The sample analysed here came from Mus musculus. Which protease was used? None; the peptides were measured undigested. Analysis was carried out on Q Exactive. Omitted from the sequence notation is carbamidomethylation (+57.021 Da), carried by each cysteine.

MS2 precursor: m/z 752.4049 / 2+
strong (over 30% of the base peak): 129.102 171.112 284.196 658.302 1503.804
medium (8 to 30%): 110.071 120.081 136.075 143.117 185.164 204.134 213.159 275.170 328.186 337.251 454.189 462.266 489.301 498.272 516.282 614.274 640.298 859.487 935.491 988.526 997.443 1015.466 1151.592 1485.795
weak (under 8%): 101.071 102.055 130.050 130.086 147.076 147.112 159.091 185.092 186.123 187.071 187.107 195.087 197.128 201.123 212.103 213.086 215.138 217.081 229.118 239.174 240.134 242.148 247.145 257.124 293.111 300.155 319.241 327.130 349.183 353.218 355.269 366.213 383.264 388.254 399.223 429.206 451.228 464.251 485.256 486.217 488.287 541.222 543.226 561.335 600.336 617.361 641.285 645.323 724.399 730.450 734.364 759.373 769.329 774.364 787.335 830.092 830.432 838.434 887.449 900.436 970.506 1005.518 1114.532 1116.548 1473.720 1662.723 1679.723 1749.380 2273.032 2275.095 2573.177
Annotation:
147.11 → y1 +K
204.13 → y2 +G
275.17 → y3 +A
388.25 → y4 +L
489.30 → y5 +T
617.36 → y6 +Q
730.45 → y7 +L
859.49 → y8 +E
988.53 → y9 +E
1151.59 → y10 +Y
353.22 → b3 +[Gln->pyro-Glu]-QIK
516.28 → b4 +Y
645.32 → b5 +E
774.36 → b6 +E
887.45 → b7 +L
1116.55 → b9 +QT
129.10 → y1-H2O
130.09 → y1-NH3
186.12 → y2-H2O
187.11 → y2-NH3
600.34 → y6-NH3
498.27 → b4-H2O
197.13 → a2
488.29 → a4
1503.80 → parent
242.15 → internal-LAG
101.07 → imm Q
102.06 → imm E
136.08 → imm Y
Suggested sequence: [Gln->pyro-Glu]-QIKYEELQTLAGK, probability 0.99
PTMs: cyclisation to pyroglutamate on the N-terminus | Calculated mass: 1502.7981 Da | Precursor mass error: -1.9 ppm | Bonds covered: 10 of 12 | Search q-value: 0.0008 | Protein: Keratin, type II cytoskeletal 8 (Krt8, P11679) | Location: 289-301 | Taxon: Mus musculus